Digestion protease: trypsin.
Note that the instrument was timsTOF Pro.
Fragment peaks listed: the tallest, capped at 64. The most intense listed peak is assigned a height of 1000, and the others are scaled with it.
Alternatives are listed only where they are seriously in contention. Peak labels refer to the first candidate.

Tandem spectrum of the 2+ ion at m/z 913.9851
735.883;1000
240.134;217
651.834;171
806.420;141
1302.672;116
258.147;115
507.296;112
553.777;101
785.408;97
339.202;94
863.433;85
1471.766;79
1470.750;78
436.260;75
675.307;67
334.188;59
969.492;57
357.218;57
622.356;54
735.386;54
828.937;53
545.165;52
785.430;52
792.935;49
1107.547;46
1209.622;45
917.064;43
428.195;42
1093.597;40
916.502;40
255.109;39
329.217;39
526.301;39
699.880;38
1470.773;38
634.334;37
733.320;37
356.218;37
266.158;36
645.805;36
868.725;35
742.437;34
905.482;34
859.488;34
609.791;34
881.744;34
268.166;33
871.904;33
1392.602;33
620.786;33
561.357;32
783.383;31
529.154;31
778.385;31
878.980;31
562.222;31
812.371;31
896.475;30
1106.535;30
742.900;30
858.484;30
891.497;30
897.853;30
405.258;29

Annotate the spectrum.
y13(2+)	735.883
b3-H2O	240.134
y11(2+)	651.834
y7	806.420
y11	1302.672
b3	258.147
b6-H2O	507.296
y9(2+)	553.777
y14(2+)	785.408
b4-H2O	339.202
y13 M+1	1471.766
y13	1470.750
b5-H2O	436.260
internal-PVH	334.188
y8	969.492
b4	357.218
b7	622.356
y6	735.386
y15(2+)	828.937
a4	329.217
y5	634.334
parent-NH3(2+)	905.482
internal-VPA	268.166
y9	1106.535
b9	858.484

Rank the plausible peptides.
AVSVPAPVHYATLC(cam)VSR (99%)

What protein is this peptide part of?
Uncharacterized protein (EDS130_LOCUS27226, A0A814Z1N2, Adineta ricciae), residues 890 to 906; it is shared, with other genes numbering 2.